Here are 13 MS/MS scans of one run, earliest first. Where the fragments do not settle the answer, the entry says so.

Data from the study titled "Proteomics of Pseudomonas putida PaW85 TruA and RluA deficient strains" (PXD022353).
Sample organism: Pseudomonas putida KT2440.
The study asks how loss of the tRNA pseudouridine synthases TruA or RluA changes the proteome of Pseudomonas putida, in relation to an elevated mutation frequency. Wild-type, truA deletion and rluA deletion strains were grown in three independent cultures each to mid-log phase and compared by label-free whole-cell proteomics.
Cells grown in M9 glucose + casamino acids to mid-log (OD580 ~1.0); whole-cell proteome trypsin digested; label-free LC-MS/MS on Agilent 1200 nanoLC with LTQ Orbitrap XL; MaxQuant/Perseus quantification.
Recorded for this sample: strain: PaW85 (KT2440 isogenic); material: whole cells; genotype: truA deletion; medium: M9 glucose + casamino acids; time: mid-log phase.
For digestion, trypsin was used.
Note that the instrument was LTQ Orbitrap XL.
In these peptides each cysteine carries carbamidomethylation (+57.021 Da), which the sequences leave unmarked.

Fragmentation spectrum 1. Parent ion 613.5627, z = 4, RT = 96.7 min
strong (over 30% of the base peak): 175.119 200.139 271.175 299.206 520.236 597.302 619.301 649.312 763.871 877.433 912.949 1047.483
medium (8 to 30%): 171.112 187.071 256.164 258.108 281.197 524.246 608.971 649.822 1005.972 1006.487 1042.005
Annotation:
* 175.119 = y1
* 520.236 = y4
* 619.301 = y5
* 1047.483 = y9
* 524.246 = y9(2+)
* 649.312 = y11(2+)
* 763.871 = y13(2+)
* 877.433 = y16(2+)
* 912.949 = y17(2+)
* 608.971 = y17(3+)
* 1005.972 = y19(2+)
* 200.139 = b2
* 299.206 = b3
* 281.197 = b3-18
* 171.112 = internal-VA
* 187.071 = internal-GE
* 258.108 = internal-AGE
Putative peptide: AKVAAGEAGGITQHIGAYHVETDR
Match confidence: 90%
Intensity explained: 85%
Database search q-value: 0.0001
Protein: Translation initiation factor IF-2 (infB, Q88DV7)
Residues whose order the peaks leave open: A1-K2, G6-E7, G9-I11, T12-Q13, H14-I15, G16-H19, E21-D23

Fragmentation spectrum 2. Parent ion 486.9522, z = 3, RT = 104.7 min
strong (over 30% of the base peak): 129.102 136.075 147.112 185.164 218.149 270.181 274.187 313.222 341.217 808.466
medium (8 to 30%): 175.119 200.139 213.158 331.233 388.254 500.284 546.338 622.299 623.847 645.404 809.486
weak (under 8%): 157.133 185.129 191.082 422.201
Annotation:
* 175.119 = y1
* 546.338 = y5
* 645.404 = y6
* 808.466 = y7
* 623.847 = y12(2+)
* 213.158 = b2
* 270.181 = b3
* 185.164 = a2
* 200.139 = internal-AK
* 136.075 = immonium Y
Putative peptide: IVGPGNIYVATAKR
Match confidence: 90%
Intensity explained: 49%
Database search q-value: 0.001
Protein: Histidinol dehydrogenase (hisD, P59400)
Residues whose order the peaks leave open: I1-V2, P4-I7, A10-K13

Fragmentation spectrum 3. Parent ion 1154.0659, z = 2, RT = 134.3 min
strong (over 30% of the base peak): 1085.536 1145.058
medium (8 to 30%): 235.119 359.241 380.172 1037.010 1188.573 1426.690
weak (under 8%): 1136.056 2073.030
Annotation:
* 359.241 = y3
* 1188.573 = y11
* 1426.690 = y13
* 2073.030 = y19
* 1037.010 = y19(2+)
* 1085.536 = y20(2+)
* 235.119 = b2
* 380.172 = b3-18
* 1145.058 = precursor-18(2+)
Putative peptide: HPYVGDLVHTAFSGSHQDAIR
Match confidence: 90%
Intensity explained: 98%
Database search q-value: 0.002
Protein: 2-isopropylmalate synthase (leuA, Q88P28)
Residues whose order the peaks leave open: Y3-V8, H9-T10, A11-D18, A19-R21

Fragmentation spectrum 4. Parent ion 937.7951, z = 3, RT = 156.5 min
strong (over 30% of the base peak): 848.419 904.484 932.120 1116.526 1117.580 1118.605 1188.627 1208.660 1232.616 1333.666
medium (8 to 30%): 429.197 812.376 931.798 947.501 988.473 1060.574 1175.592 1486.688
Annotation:
* 947.501 = y8
* 1060.574 = y9
* 1188.627 = y11
* 848.419 = y16(2+)
* 988.473 = b8
* 1116.526 = b9
* 1486.688 = b13
* 812.376 = b14(2+)
* 931.798 = precursor-18(3+)
* 932.120 = precursor-17(3+)
Putative peptide: MQGRDTLWQPGTDHAGIATQMLVER
Match confidence: 90%
Intensity explained: 44%
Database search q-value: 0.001
Protein: Valine--tRNA ligase (valS, Q88P76)
Residues whose order the peaks leave open: M1-W8, P10-D13, A15-G16, A18-R25

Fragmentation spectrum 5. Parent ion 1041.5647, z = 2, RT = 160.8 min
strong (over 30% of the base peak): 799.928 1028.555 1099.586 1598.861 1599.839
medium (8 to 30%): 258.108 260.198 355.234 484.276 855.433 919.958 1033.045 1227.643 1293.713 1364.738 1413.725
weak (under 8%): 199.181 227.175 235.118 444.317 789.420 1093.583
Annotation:
* 260.198 = y2
* 444.317 = y4
* 1093.583 = y9
* 1293.713 = y11
* 1364.738 = y12
* 1598.861 = y14
* 799.928 = y14(2+)
* 227.175 = b2
* 355.234 = b3
* 484.276 = b4
* 789.420 = b7
* 855.433 = b15(2+)
* 919.958 = y16-17(2+)
* 199.181 = a2
* 1033.045 = precursor-17(2+)
* 235.118 = internal-PH
* 258.108 = internal-QE
Putative peptide: ILQEPHASLTEQYQALLK
Match confidence: 99%
Intensity explained: 55%
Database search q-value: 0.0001
Protein: ATP-dependent protease ATPase subunit HslU (hslU, Q88D27)
Residues whose order the peaks leave open: P5-H6, S8-L9, T10-Q14, L17-K18

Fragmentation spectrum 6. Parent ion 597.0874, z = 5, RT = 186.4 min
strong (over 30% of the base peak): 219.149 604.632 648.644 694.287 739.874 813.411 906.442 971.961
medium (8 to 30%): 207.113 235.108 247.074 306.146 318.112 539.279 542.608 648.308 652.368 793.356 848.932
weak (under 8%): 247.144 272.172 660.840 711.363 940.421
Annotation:
* 660.840 = y13(2+)
* 711.363 = y14(2+)
* 739.874 = y15(2+)
* 813.411 = y16(2+)
* 542.608 = y16(3+)
* 848.932 = y17(2+)
* 906.442 = y18(2+)
* 604.632 = y18(3+)
* 971.961 = y19(2+)
* 648.308 = y19(3+)
* 235.108 = b2
* 306.146 = b3
* 694.287 = b6
* 793.356 = b7
* 940.421 = b8
* 207.113 = a2
* 219.149 = internal-VF-28
* 247.074 = internal-MD
* 247.144 = internal-VF
* 318.112 = internal-MDA
* 648.644 = y19(3+) 13C
Putative peptide: YAALCDVFVMDAFGTAHRAEGSTHGVAK
Match confidence: 90%
Intensity explained: 93%
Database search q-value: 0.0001
Protein: Phosphoglycerate kinase (pgk, Q88D64)
Residues whose order the peaks leave open: Y1-A2, L4-D6, A16-K28

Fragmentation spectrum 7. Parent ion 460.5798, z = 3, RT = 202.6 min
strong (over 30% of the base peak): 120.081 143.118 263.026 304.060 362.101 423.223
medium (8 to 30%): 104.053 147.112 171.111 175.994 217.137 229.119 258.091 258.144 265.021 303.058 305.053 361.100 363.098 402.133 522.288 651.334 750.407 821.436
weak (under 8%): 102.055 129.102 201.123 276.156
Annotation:
* 147.112 = y1
* 276.156 = y2
* 423.223 = y3
* 522.288 = y4
* 651.334 = y5
* 750.407 = y6
* 821.436 = y7
* 171.111 = b2
* 129.102 = y1-18
* 258.144 = y2-18
* 143.118 = a2
* 201.123 = internal-VE-28
* 229.119 = internal-VE
* 102.055 = immonium E
* 104.053 = immonium M
* 120.081 = immonium F
Putative peptide: GLGSMIAVEVFEK
Match confidence: 99%
Intensity explained: 53%
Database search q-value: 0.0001
Protein: 5-aminovalerate aminotransferase DavT (davT, Q88RB9)
Residues whose order the peaks leave open: G1-L2, G3-I6

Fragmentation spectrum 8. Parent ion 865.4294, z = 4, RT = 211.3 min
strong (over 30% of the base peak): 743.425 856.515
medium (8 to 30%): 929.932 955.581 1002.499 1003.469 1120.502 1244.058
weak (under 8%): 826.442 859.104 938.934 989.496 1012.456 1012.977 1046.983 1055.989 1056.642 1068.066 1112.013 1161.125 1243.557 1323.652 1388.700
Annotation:
* 743.425 = y7
* 856.515 = y8
* 955.581 = y9
* 1056.642 = y10
* 938.934 = b16(2+)
* 1012.456 = b17(2+)
* 1055.989 = b18(2+)
* 1120.502 = b19(2+)
* 929.932 = b16-18(2+)
* 1003.469 = b17-18(2+)
* 1046.983 = b18-18(2+)
* 1112.013 = b19-17(2+)
* 1243.557 = b21-18(2+)
* 1244.058 = b21-17(2+)
Putative peptide: FSYKGQQLFHYMGTSTFSEYTVLPEISVAK
Match confidence: 45%
Not ruled out: FSYKGQQIFHYMGTSTFSEYTVLPEISVAK (45%)

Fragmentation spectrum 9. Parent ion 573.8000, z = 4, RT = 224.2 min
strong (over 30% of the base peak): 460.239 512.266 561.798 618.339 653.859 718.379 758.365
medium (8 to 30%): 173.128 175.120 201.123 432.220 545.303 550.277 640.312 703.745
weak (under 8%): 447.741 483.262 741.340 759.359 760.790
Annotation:
* 175.120 = y1
* 447.741 = y7(2+)
* 512.266 = y8(2+)
* 561.798 = y9(2+)
* 618.339 = y10(2+)
* 653.859 = y11(2+)
* 718.379 = y12(2+)
* 758.365 = b7
* 741.340 = b7-17
Putative peptide: KSDLEANVEALVEESSFLRR
Match confidence: 90%
Intensity explained: 71%
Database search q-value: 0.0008
Residues whose order the peaks leave open: K1-N7, E14-R19

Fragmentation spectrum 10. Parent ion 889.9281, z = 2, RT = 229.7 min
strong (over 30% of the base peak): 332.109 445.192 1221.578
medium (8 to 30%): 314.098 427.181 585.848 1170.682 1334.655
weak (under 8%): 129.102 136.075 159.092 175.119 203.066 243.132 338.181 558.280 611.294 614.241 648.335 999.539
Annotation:
* 648.335 = y5
* 1221.578 = y10
* 611.294 = y10(2+)
* 1334.655 = y11
* 203.066 = b2
* 332.109 = b3
* 445.192 = b4
* 558.280 = b5
* 129.102 = y1-18
* 314.098 = b3-18
* 427.181 = b4-18
* 243.132 = internal-EL
* 159.092 = immonium W
Putative peptide: DSELLPEEAFSWVEK
Match confidence: 90%
Intensity explained: 81%
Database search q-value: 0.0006
Protein: Uncharacterized protein (PP_5526, A0A140FW80)
Residues whose order the peaks leave open: D1-S2, P6-F10, S11-K15

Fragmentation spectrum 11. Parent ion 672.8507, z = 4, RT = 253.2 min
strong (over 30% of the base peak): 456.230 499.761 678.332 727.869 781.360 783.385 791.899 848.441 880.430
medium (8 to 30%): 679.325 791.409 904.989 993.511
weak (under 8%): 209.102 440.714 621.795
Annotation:
* 456.230 = y4
* 499.761 = y9(2+)
* 621.795 = y11(2+)
* 678.332 = y12(2+)
* 727.869 = y13(2+)
* 791.899 = y14(2+)
* 848.441 = y15(2+)
* 904.989 = y16(2+)
* 209.102 = b2
* 781.360 = b7
* 880.430 = b8
* 440.714 = b8(2+)
* 993.511 = b9
* 783.385 = y14-17(2+)
Putative peptide: AHPDVFNVLLQVLEDGRLTDSHGR
Match confidence: 90%
Intensity explained: 95%
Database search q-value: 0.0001
Protein: Chaperone protein ClpB (clpB, Q88Q71)
Residues whose order the peaks leave open: A1-H2, P3-N7, E14-D15, G16-D20, S21-R24

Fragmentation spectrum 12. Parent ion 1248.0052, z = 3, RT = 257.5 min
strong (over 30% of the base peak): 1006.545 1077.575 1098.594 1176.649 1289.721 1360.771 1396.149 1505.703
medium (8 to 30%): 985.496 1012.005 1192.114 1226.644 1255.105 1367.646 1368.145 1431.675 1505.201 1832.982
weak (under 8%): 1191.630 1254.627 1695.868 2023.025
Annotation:
* 1006.545 = y10
* 1077.575 = y11
* 1176.649 = y12
* 1289.721 = y13
* 1360.771 = y14
* 1832.982 = y19
* 985.496 = b10
* 1098.594 = b11
* 1226.644 = b13
* 1695.868 = b19
* 1191.630 = b26(2+)
Putative peptide: TGTANLRDGVLGAGGAGNLTLGSTNIALVATDTLSSVVGK
Match confidence: 90%
Intensity explained: 62%
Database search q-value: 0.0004
Protein: Flagellin (fliC, Q88ES5)
Residues whose order the peaks leave open: T1-V10, G12-A13, G14-L19, T20-L21, G22-I26, T31-K40

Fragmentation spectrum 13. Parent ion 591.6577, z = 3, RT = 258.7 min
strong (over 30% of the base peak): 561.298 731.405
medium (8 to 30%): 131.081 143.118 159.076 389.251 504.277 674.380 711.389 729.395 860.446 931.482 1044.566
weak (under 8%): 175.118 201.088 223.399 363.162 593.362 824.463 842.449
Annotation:
* 175.118 = y1
* 389.251 = y3
* 504.277 = y4
* 561.298 = y5
* 674.380 = y6
* 731.405 = y7
* 860.446 = y8
* 931.482 = y9
* 1044.566 = y10
* 159.076 = b2
* 729.395 = b8
* 711.389 = b8-18
* 824.463 = b9-18
* 131.081 = a2
* 201.088 = internal-AE
Putative peptide: SAVGLGMLLAEGIGDTIR
Match confidence: 99%
Intensity explained: 92%
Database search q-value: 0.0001
Protein: 4-hydroxy-3-methylbut-2-en-1-yl diphosphate synthase (flavodoxin) (ispG, Q88PJ7)
Residues whose order the peaks leave open: S1-A2, V3-L8, T16-I17